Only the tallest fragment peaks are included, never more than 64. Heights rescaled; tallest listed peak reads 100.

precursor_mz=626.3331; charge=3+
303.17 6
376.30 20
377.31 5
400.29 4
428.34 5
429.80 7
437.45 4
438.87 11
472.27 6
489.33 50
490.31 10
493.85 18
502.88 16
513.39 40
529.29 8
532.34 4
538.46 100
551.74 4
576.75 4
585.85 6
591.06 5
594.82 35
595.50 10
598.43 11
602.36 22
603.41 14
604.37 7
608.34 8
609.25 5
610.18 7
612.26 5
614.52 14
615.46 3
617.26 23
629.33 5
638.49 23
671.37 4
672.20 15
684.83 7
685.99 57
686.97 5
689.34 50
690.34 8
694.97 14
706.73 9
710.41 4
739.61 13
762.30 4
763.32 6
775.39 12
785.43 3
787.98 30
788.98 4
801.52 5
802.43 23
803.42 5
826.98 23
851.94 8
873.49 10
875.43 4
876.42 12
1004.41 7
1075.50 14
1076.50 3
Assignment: [+229.1629]-LEMGDTQALSLWQR (confidence 0.99)
Formula: C79[13C]4H134N21[15N]O25S
Theoretical neutral mass: 1875.9716 Da
Share of listed intensity explained: 63%
Cleavages seen: 9 of 13
Protein's organism: Mus musculus
Precursor neutral mass: 1875.977 Da
Order not shown by the fragments: L1-D5
Interpreted peaks: y2 at 303.17, y7^2 at 437.45, b6^2 at 438.87, y3 at 489.33, y3 M+1 at 490.31, b7-H2O^2 at 493.85, b7^2 at 502.88, b8-H2O^2 at 529.29, b8^2 at 538.46, y9^2 at 551.74, b9-H2O^2 at 585.85, b9^2 at 594.82, y4 at 602.36, b10^2 at 638.49, y5-H2O at 671.37, b11-H2O^2 at 685.99, y5 at 689.34, y5 M+1 at 690.34, b5 at 775.39, y6-NH3 at 785.43, b12^2 at 787.98, y6 at 802.43, y6 M+1 at 803.42, b13^2 at 851.94, y7 at 873.49, b6 at 876.42, b7 at 1004.41, b8 at 1075.50, b8 M+1 at 1076.50

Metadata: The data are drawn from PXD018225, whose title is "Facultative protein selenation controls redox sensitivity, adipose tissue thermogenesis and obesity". The sample was taken from Mus musculus. The sample was digested using trypsin. MS instrument: LTQ Orbitrap Velos | fragmentation: CID. Low-resolution MS/MS; allow 0.5 m/z on fragment masses.